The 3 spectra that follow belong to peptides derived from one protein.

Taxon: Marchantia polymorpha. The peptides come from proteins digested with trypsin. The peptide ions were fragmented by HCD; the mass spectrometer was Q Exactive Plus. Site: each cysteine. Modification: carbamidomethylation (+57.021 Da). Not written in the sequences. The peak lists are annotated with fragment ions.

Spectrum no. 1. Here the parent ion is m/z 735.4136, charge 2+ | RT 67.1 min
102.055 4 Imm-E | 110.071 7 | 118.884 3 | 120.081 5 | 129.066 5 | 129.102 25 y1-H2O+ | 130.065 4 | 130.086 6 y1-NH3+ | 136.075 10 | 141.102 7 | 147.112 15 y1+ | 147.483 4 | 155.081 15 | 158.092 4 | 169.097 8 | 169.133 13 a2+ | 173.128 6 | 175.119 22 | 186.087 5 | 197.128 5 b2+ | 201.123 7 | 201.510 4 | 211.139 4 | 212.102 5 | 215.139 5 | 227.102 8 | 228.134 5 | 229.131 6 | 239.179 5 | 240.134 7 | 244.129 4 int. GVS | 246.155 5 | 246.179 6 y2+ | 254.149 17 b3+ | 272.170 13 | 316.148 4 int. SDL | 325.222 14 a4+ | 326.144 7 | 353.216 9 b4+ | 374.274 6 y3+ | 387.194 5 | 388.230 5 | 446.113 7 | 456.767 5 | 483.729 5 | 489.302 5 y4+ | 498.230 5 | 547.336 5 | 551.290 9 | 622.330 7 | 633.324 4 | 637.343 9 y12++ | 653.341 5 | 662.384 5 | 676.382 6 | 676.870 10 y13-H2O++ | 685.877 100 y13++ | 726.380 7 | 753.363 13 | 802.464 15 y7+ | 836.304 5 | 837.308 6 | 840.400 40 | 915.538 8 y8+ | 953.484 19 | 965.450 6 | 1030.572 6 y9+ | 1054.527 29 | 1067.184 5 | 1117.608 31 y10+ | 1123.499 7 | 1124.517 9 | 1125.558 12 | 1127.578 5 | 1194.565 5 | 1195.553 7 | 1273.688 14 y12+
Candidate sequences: {"VPGVSDLALEDKVK": "99%"}
Probably mixed in: AGAGSATLSMAYAAAR [z=2] - b2+ 129.066, y1+ 175.119, y2+ 246.155, y4+ 388.230, y5+ 551.290, y6+ 622.330, y7+ 753.363, y8+ 840.400, y9+ 953.484, y10+ 1054.527

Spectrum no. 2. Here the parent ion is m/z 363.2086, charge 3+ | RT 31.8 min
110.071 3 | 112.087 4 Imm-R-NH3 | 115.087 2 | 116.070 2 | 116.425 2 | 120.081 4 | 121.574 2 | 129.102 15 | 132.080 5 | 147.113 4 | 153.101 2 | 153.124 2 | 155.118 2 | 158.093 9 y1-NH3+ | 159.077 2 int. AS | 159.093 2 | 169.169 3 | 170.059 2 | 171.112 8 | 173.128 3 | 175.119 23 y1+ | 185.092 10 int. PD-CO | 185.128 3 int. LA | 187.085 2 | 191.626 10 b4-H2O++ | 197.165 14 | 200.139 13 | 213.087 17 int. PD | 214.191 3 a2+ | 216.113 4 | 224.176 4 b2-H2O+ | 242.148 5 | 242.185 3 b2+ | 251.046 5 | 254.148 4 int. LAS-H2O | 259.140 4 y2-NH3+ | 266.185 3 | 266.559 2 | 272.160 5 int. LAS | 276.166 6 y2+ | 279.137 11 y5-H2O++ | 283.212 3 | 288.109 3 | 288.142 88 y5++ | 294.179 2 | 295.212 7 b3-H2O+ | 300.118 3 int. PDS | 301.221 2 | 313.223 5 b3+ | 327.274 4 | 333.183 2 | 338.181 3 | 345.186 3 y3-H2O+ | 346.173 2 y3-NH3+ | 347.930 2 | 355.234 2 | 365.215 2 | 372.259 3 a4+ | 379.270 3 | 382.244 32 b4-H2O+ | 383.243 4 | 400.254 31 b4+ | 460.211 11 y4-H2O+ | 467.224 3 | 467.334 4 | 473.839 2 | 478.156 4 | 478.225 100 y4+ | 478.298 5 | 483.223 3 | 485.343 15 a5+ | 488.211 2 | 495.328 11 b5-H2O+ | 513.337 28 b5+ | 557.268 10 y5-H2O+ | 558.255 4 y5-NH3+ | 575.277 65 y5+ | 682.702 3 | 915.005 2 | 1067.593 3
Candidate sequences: {"KLASLPDSTR": "99%"}

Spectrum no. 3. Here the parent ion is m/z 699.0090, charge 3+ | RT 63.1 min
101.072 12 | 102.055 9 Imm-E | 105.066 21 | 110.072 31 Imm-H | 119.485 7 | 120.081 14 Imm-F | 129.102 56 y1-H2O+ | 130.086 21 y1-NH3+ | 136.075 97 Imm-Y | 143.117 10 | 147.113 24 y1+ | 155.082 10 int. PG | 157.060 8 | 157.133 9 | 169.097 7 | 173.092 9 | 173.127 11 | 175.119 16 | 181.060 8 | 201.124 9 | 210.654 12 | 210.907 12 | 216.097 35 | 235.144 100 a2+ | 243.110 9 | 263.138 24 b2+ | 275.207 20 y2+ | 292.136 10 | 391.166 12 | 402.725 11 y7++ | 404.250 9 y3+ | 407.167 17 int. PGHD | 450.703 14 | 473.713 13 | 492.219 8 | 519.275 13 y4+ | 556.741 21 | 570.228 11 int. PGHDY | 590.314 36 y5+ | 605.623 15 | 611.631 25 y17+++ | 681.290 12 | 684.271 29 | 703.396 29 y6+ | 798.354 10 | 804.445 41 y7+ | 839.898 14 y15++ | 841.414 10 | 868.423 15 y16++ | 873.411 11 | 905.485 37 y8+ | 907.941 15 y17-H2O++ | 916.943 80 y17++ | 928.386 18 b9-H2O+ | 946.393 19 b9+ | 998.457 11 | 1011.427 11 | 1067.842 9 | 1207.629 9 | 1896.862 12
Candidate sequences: {"VYPGHDYGGPFTTIADEKK": "99%"}

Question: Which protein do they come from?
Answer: Metallo-beta-lactamase domain-containing protein (AXG93_3960s1260, A0A176VJW4).

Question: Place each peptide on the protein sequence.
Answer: VPGVSDLALEDKVK (221-234), KLASLPDSTR (328-337), VYPGHDYGGPFTTIADEKK (338-356).

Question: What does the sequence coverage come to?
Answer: 43/375 residues (11%).